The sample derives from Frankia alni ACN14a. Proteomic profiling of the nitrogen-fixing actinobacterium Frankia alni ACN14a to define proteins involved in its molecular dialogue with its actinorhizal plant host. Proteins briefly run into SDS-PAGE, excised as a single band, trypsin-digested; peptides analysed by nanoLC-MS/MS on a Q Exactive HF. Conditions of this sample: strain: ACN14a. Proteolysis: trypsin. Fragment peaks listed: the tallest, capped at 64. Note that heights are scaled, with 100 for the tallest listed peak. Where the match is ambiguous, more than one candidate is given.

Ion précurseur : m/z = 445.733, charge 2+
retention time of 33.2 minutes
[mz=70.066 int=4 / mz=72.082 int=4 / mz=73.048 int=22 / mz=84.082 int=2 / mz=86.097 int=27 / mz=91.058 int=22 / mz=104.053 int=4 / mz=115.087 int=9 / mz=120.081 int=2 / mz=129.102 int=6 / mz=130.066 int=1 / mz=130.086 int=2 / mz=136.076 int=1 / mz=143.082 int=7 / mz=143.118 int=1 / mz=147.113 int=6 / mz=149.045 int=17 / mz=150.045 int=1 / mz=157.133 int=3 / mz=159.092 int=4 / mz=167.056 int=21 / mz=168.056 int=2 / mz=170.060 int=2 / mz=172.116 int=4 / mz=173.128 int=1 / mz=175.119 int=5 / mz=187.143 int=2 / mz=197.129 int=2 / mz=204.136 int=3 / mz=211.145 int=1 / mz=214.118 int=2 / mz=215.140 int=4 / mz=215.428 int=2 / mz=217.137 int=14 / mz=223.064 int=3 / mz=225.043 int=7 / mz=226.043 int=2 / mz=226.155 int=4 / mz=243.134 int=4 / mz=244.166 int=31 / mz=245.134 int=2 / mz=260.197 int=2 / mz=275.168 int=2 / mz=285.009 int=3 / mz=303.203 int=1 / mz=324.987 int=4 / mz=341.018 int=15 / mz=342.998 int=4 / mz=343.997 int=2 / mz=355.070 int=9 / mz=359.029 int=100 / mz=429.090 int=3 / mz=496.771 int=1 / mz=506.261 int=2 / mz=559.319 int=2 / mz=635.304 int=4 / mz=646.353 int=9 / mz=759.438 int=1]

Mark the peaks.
[(244.166, "y(2)+"), (86.097, "immonium L/I"), (115.087, "a(2)+"), (143.082, "b(2)+"), (129.102, "y(1)-H2O+"), (147.113, "y(1)+"), (70.066, "immonium P"), (226.155, "y(2)-H2O+"), (635.304, "y(5)+"), (84.082, "immonium K-NH3"), (506.261, "y(4)+"), (130.086, "y(1)-NH3+"), (120.081, "immonium F")]

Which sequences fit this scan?
1. AAIEFDPK	0.99

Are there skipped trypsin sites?
No missed sites.

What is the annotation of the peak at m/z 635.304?
The ion at m/z 635.304 is y(5)+, corresponding to the last 5 residues (EFDPK), charge 1+.